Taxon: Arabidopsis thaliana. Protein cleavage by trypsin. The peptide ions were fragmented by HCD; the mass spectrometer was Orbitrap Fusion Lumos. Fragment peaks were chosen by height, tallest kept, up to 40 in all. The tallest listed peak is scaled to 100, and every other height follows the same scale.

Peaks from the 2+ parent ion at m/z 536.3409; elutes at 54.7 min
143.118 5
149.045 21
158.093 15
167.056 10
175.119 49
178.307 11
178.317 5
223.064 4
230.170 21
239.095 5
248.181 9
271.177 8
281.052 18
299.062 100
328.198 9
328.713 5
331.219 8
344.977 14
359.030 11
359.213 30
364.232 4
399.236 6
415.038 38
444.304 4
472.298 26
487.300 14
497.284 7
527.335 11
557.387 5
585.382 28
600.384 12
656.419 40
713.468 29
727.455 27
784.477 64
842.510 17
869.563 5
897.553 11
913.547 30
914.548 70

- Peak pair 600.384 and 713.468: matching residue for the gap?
  The peaks are 113.084 apart, matching leucine or isoleucine (L/I) with residue mass 113.084.

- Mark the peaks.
  175.12 = y1 +R | 487.30 = y5 | 600.38 = y6 +I | 713.47 = y7 +L | 359.21 = b1 +[TMT6plex]-E | 472.30 = b2 +L | 585.38 = b3 +I | 656.42 = b4 +A | 727.46 = b5 +A | 784.48 = b6 +G | 158.09 = y1-NH3 | 271.18 = y2-NH3 | 328.20 = y3-NH3 | 399.24 = y4-NH3 | 331.22 = a1 | 444.30 = a2 | 557.39 = a3 | 527.34 = precursor-H2O 2+ | 230.17 = intact tag

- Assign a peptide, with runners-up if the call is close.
  [TMT6plex]-ELIAAGLR
Certainty: firm

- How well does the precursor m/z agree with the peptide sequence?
  Calculation gives m/z 536.3398, hence an error of +2.0 ppm.

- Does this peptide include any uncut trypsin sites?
  No, none.

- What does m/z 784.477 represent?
  The identity of the m/z 784.477 peak is b6: the first 6 residues (ELIAAG), charge 1+.